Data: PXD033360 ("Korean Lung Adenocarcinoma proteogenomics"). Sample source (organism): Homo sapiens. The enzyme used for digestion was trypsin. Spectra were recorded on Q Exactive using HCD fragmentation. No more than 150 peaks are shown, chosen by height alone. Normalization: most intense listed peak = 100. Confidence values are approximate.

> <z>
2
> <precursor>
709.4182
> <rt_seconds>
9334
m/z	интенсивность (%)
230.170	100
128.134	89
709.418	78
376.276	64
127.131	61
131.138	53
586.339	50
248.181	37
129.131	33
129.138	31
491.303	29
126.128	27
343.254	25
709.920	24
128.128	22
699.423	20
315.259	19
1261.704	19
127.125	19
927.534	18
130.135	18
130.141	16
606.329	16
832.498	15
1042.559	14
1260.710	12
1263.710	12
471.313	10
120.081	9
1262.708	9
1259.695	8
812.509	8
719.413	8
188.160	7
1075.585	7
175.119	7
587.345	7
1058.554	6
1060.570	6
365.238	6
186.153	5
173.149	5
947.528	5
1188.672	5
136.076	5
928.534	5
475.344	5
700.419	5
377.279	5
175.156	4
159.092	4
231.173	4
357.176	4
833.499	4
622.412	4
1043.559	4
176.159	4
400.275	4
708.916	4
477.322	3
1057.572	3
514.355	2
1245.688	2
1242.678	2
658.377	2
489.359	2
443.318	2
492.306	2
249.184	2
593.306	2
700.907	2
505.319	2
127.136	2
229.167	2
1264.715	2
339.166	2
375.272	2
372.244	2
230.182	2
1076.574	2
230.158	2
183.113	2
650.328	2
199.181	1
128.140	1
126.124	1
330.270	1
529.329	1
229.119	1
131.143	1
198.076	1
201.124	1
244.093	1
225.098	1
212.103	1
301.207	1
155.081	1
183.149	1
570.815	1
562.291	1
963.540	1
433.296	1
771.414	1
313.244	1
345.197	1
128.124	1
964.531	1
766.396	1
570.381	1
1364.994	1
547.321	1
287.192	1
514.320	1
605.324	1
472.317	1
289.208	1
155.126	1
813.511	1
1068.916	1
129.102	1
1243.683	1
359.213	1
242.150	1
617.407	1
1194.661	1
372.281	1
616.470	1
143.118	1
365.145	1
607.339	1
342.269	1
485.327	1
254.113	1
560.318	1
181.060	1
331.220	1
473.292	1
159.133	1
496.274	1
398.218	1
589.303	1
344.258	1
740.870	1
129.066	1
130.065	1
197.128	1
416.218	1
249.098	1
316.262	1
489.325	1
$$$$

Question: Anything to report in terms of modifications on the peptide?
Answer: The answer is yes: a TMT 6/10/11-plex tag on the N-terminus and a TMT 6/10/11-plex tag on K8.

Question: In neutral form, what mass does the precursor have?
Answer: 1416.822 Da. Working: subtract the proton mass 1.00728 from the m/z, then multiply by 2.

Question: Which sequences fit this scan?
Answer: [TMT6plex]-IQDLIDDK[TMT6plex]
Estimated confidence: secure

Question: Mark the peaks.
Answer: tag reporter (126.124); tag reporter (126.128); tag reporter (127.125); tag reporter (127.131); tag reporter (127.136); tag reporter (128.124); tag reporter (128.128); tag reporter (128.134); tag reporter (128.140); tag reporter (129.131); tag reporter (129.138); tag reporter (130.135); tag reporter (130.141); tag reporter (131.138); tag reporter (131.143); internal-DL-CO (201.124); internal-DL (229.119); intact tag (230.170); intact tag M+1 (231.173); internal-QD (244.093); a1 (315.259); a1 M+1 (316.262); b1 (343.254); b1 M+1 (344.258); internal-QDL (357.176); y1 (376.276); y1 M+1 (377.279); a2 (443.318); b2 (471.313); b2 M+1 (472.317); y2-H2O (473.292); y2 (491.303); y2 M+1 (492.306); b3 (586.339); b3 M+1 (587.345); y3-NH3 (589.303); y3 (606.329); b4 (699.423); p-NH3++ (700.907); p++ (709.418); p++ M+1 (709.920); y4 (719.413); b5 (812.509); b5 M+1 (813.511); y5 (832.498); y5 M+1 (833.499); b6 (927.534); b6 M+1 (928.534); y6 (947.528); b7 (1042.559); b7 M+1 (1043.559); y7-H2O (1057.572); y7-NH3 (1058.554); y7 (1075.585)

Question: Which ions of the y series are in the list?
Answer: y1, y2, y3, y4, y5, y6 and y7.

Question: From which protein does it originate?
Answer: Pachytene checkpoint protein 2 homolog (TRIP13, Q15645), residues 236 to 243.

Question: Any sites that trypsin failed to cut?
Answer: There are none.